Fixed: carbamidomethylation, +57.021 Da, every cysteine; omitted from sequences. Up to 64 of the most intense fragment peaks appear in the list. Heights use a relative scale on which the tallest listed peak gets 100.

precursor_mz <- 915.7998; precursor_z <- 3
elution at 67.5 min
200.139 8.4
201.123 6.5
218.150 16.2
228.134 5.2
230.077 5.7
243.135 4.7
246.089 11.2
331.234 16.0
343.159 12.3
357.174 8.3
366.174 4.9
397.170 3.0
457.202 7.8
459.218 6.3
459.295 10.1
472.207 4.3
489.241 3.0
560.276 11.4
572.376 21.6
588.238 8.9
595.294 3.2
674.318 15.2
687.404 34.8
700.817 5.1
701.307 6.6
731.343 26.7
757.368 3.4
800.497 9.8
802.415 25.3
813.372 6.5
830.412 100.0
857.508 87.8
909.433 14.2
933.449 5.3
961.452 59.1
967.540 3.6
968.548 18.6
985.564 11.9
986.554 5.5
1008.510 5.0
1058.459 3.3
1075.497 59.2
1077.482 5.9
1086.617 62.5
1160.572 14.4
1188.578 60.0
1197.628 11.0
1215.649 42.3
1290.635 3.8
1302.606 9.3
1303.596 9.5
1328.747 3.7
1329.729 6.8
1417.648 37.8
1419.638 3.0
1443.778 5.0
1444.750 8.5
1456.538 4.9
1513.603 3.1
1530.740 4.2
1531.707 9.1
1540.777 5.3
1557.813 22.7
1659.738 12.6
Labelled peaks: 200.139 y2-18, 201.123 y2-17, 218.150 y2, 228.134 int. NI, 230.077 int. ND, 243.135 int. LE, 246.089 int. MN, 331.234 y3, 343.159 int. IND, 357.174 b8-18^2+, 366.174 b8^2+, 457.202 int. NIND, 459.295 y4, 472.207 int. NDLE, 489.241 b5, 560.276 b6, 572.376 y5, 674.318 b7, 687.404 y6, 700.817 b14-17^2+, 731.343 b8, 802.415 a9, 830.412 b9, 857.508 y8, 961.452 b10, 968.548 y9-17, 985.564 y9, 1058.459 b11-17, 1075.497 b11, 1086.617 y10, 1188.578 b12, 1215.649 y11, 1328.747 y12, 1417.648 b14, 1443.778 y13, 1530.740 b15, 1540.777 y14-17, 1557.813 y14
Ranked matches:
#1 RASSSANGVMNINDLETQGIDLQIAK, probability 0.99
Formula: C113H193N35O42S
Monoisotopic mass: 2744.3763 Da
Precursor error: +0.5 ppm
Matched intensity: 82%
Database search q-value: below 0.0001
Residues whose order the peaks leave open: R1-S5, G19-I20, A25-K26

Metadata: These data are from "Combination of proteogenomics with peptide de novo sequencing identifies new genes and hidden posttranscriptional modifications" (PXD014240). The sample was sourced from Sordaria macrospora. Sample conditions: strain: R19027 (wild type); genotype: wild type; genome: PRJNA391581; material: mycelium; time: 7 days; medium: BMM liquid medium; method: trypsin digestion, pH 8. Protein cleavage by trypsin.